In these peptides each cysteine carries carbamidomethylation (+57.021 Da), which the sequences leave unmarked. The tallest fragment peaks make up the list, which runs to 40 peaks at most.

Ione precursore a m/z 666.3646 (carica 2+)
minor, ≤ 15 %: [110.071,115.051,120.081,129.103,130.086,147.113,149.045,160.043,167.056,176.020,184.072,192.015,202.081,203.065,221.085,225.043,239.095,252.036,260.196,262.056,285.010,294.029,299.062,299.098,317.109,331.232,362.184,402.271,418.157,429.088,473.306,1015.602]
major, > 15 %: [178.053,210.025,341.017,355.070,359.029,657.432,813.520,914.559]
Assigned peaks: b2 115.051 | y1-H2O 129.103 | y1-NH3 130.086 | y1 147.113 | b3-H2O 184.072 | b3 202.081 | y2 260.196 | b4-H2O 299.098 | b4 317.109 | y3 331.232 | y4 402.271 | b5 418.157 | y5 473.306 | y7 657.432 | y9 813.520 | y10 914.559 | y11 1015.602
Match: GGSDTTGVALAAALK
Certainty: confident
Chemical formula: C56H98N16O21; Monoisotopic mass: 1330.7092 Da; Mass error: +4.1 ppm; Explained intensity: 30%; Backbone bonds with an ion: 11 of 14; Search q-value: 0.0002; Precursor neutral mass: 1330.715 Da

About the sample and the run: Digest: trypsin. Acquired on Orbitrap Fusion. Peaks come from MaxQuant's processed lists, in which most multiply charged fragments are given as 1+.